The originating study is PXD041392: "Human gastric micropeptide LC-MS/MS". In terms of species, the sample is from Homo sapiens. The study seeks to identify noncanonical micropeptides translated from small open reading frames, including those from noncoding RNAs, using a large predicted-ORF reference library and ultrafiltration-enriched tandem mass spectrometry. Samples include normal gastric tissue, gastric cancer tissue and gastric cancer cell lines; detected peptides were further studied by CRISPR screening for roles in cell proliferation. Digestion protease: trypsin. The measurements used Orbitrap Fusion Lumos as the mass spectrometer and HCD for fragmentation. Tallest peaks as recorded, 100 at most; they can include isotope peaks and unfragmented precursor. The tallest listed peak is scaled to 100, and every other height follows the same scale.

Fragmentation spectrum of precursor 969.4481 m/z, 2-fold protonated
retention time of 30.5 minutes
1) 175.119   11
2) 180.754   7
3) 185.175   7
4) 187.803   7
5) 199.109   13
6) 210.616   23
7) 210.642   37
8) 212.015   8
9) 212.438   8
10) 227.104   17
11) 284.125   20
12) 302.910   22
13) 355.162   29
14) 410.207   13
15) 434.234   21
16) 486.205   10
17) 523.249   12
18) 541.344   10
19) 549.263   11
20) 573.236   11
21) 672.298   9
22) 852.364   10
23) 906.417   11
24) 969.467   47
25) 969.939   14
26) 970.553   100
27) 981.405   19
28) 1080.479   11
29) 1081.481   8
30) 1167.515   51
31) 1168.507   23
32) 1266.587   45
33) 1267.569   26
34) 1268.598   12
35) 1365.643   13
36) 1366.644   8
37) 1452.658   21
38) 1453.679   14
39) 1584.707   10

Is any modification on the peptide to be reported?
No modification to report.

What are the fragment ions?
175.12 y1
434.23 y4
549.26 y5
852.36 y8
981.41 y9
1080.48 y10
1167.52 y11
1266.59 y12
1365.64 y13
1452.66 y14
227.10 b2
284.13 b3
355.16 b4
486.21 b5
573.24 b6
672.30 b7
199.11 a2
1081.48 y10 M+1
1366.64 y13 M+1

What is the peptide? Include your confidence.
PEGAMSVVSVETSDDGTTR [99%]